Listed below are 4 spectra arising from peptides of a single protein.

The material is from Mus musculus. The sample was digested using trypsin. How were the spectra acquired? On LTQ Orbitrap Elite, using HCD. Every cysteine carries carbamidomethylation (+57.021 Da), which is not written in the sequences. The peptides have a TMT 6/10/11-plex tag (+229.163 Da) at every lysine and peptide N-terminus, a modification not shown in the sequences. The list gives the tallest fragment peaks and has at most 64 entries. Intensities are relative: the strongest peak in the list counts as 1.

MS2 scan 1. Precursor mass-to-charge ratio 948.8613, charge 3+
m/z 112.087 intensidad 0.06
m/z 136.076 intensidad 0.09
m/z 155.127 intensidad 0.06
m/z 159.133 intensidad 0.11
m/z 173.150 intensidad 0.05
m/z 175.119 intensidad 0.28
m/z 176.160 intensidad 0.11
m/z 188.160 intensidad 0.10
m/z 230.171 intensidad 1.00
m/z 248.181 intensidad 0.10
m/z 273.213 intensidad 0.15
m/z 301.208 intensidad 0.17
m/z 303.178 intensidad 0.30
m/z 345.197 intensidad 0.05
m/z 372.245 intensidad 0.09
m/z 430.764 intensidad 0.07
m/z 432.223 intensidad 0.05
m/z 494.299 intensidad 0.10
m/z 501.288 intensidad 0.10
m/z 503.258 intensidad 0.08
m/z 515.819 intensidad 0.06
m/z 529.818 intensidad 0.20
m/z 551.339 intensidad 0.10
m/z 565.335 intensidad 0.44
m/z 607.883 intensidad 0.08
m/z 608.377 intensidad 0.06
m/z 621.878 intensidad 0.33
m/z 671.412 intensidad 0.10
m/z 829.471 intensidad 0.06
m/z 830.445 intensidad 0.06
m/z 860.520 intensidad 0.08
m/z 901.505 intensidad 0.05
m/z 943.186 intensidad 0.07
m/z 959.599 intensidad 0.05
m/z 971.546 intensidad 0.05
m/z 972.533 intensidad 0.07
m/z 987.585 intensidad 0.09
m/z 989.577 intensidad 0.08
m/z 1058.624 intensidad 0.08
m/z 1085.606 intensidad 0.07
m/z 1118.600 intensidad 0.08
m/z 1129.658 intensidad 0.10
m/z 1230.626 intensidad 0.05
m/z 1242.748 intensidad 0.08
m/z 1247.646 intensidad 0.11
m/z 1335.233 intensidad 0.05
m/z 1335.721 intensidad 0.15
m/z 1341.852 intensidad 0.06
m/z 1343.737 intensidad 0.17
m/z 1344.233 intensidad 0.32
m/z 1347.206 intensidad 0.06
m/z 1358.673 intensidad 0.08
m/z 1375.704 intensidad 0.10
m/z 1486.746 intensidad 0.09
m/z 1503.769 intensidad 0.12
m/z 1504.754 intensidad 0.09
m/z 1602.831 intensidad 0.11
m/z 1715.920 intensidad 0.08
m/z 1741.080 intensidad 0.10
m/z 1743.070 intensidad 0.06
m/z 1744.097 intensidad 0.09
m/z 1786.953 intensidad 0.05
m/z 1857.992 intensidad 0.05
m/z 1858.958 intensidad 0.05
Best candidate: AAEKEAALVQQEEEKAEQR
Certainty: 99%
Marked peaks:
- Imm-R-NH3, 112.09
- y1, 175.12
- intact tag, 230.17
- a1, 273.21
- b1, 301.21
- y2, 303.18
- b2, 372.25
- y5²⁺, 430.76
- y3, 432.22
- b5²⁺, 494.30
- b3, 501.29
- y4, 503.26
- b6²⁺, 529.82
- b7²⁺, 565.34
- b8²⁺, 621.88
- b9²⁺, 671.41
- y5, 860.52
- p-NH3³⁺, 943.19
- a5, 959.60
- y6-H2O, 971.55
- y6-NH3, 972.53
- b5, 987.59
- b6, 1058.62
- y7, 1118.60
- b7, 1129.66
- y8-NH3, 1230.63
- b8, 1242.75
- y8, 1247.65
- y9-NH3, 1358.67
- y9, 1375.70
- y10-NH3, 1486.75
- y10, 1503.77
- y11, 1602.83
- y12, 1715.92
- y13, 1786.95
- y14, 1857.99

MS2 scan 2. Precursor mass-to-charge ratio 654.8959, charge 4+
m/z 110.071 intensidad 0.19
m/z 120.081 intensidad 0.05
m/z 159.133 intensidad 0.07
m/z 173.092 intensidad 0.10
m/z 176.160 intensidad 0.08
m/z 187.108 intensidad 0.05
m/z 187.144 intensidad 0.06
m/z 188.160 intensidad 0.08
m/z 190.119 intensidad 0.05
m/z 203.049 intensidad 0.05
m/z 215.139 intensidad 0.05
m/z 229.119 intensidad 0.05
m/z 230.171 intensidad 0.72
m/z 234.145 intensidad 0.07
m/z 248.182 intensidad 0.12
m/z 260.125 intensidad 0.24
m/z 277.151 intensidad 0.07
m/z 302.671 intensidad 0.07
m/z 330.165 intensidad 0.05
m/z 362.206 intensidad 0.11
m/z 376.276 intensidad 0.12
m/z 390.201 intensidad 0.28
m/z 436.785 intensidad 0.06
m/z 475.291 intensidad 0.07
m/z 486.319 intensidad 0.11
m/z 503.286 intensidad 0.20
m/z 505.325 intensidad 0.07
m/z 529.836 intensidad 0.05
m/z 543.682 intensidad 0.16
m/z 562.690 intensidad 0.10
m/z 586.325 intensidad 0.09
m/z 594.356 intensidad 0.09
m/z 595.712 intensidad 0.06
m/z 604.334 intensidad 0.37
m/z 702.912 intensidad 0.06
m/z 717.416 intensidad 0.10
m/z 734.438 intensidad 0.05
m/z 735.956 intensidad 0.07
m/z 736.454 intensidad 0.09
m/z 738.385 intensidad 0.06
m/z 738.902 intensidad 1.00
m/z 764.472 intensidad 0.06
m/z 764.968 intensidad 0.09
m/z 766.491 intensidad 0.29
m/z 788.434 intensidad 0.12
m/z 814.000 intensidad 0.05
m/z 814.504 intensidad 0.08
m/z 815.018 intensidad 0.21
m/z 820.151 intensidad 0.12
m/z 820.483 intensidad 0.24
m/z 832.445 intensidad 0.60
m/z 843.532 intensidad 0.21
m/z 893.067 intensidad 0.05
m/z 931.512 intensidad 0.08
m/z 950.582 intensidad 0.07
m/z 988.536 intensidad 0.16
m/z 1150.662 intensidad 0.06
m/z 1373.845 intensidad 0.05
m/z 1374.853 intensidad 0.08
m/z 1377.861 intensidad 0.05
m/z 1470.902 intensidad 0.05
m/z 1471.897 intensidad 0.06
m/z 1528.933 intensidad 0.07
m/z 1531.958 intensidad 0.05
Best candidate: CLTIDVGPPSKQKEK
Certainty: 99%
Marked peaks:
- int LT-CO, 187.14
- int LT, 215.14
- int ID, 229.12
- intact tag, 230.17
- int TID, 330.17
- a1, 362.21
- y1, 376.28
- b1, 390.20
- a2, 475.29
- b2, 503.29
- y8³⁺, 543.68
- y9³⁺, 562.69
- b3-H2O, 586.33
- y10³⁺, 595.71
- b3, 604.33
- b4, 717.42
- y7²⁺, 766.49
- y8²⁺, 815.02
- b5, 832.45
- y9²⁺, 843.53
- y10²⁺, 893.07
- b6, 931.51
- y11²⁺, 950.58
- b7, 988.54

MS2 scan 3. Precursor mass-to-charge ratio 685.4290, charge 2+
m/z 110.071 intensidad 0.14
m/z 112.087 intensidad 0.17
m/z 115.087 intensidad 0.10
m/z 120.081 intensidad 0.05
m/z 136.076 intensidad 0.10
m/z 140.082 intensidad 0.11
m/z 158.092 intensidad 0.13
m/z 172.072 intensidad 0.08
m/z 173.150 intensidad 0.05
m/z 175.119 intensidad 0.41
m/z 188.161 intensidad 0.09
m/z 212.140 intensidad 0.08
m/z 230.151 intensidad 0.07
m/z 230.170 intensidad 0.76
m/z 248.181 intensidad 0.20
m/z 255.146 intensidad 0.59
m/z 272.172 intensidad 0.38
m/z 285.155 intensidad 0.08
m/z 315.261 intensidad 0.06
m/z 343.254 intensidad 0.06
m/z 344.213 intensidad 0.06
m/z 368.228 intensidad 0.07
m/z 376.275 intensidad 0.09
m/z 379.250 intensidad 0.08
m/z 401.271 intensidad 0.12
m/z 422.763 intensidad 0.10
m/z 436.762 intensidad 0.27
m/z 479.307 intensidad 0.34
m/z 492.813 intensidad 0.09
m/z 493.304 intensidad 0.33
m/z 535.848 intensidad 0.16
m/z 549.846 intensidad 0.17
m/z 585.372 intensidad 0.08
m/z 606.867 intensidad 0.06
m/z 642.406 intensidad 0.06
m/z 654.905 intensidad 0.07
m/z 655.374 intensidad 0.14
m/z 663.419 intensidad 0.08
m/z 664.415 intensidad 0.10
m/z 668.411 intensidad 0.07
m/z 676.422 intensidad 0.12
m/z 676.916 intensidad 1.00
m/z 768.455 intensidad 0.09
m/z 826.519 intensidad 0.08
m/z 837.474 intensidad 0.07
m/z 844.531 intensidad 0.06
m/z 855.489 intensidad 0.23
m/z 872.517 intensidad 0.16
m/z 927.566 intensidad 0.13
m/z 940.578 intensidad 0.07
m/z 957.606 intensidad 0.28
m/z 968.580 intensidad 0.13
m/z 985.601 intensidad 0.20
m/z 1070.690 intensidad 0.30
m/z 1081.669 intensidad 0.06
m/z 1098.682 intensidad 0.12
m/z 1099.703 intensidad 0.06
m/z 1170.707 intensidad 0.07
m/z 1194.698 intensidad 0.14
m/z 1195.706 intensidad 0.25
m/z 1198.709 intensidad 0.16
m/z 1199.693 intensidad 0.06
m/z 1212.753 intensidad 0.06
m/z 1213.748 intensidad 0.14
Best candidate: GRTQLSLLPR
Certainty: 99%
Marked peaks:
- Imm-R-NH3, 112.09
- y1-NH3, 158.09
- y1, 175.12
- intact tag, 230.17
- y2-NH3, 255.15
- y2, 272.17
- y3-NH3, 368.23
- b6²⁺, 436.76
- b7²⁺, 493.30
- b8²⁺, 549.85
- y5, 585.37
- b4-NH3, 655.37
- p-H2O²⁺, 676.42
- p-NH3²⁺, 676.92
- b5-NH3, 768.46
- y7, 826.52
- b6-NH3, 855.49
- b6, 872.52
- y8, 927.57
- a7, 957.61
- b7-NH3, 968.58
- b7, 985.60
- a8, 1070.69
- b8-NH3, 1081.67
- b8, 1098.68

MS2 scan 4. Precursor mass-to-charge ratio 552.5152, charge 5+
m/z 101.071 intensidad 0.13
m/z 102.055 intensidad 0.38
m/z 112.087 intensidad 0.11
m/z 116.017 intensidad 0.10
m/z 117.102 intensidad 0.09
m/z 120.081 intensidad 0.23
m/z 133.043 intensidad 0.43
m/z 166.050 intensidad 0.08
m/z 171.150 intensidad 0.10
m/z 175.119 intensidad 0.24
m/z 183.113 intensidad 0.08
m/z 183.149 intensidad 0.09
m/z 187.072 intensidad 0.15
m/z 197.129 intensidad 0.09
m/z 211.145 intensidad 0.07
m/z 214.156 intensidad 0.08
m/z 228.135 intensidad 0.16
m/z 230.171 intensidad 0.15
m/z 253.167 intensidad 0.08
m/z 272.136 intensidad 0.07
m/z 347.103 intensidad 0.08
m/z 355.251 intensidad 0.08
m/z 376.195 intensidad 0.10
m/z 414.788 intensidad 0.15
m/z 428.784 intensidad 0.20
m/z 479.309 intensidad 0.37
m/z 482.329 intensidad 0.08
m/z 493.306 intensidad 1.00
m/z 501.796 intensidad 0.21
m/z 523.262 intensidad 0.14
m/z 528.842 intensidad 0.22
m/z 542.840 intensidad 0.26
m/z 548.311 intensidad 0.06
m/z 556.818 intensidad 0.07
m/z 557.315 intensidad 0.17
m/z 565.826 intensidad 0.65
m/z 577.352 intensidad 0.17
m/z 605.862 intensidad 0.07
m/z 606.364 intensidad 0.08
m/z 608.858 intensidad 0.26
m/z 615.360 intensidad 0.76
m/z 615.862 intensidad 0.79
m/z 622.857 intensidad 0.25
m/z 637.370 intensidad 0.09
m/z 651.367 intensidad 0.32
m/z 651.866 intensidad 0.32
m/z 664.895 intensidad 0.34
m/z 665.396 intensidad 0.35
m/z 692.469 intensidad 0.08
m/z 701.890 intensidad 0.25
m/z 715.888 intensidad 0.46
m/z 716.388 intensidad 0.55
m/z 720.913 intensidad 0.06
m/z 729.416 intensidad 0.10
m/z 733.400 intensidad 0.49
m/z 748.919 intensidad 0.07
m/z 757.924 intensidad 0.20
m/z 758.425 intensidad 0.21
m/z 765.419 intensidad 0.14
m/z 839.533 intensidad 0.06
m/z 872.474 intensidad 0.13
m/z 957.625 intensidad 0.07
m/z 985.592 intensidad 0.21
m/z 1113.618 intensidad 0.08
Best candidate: LRPLFEVCGEVVQIRPIFSNR
Certainty: 99%
Marked peaks:
- Imm-Q, 101.07
- Imm-E, 102.06
- Imm-R-NH3, 112.09
- Imm-F, 120.08
- Imm-C(cam), 133.04
- y1, 175.12
- int PL-CO, 183.15
- int GE, 187.07
- int PL, 211.15
- int VQ, 228.14
- intact tag, 230.17
- y2-NH3, 272.14
- int CGE, 347.10
- b4²⁺, 355.25
- y3, 376.20
- b5²⁺, 428.78
- b2-NH3, 482.33
- b6²⁺, 493.31
- y8²⁺, 501.80
- y4, 523.26
- b7²⁺, 542.84
- y9-H2O²⁺, 556.82
- y9-NH3²⁺, 557.32
- y9²⁺, 565.83
- y10²⁺, 615.36
- y10²⁺+i, 615.86
- b8²⁺, 622.86
- b9²⁺, 651.37
- b9²⁺+i, 651.87
- y11²⁺, 664.90
- y11²⁺+i, 665.40
- b4-NH3, 692.47
- b10²⁺, 715.89
- b10²⁺+i, 716.39
- y12²⁺, 729.42
- y6, 733.40
- y13-H2O²⁺, 748.92
- y13²⁺, 757.92
- y13²⁺+i, 758.43
- b11²⁺, 765.42
- b5-NH3, 839.53
- y7-NH3, 872.47
- y9-NH3, 1113.62

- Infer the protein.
  Spliceosome associated factor 3, U4/U6 recycling protein (Sart3, Q9JLI8).

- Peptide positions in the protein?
  AAEKEAALVQQEEEKAEQR (584-602), CLTIDVGPPSKQKEK (670-684), LRPLFEVCGEVVQIRPIFSNR (722-742), GRTQLSLLPR (909-918).

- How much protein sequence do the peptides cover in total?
  Coverage by residue: 65 of 962 (7%).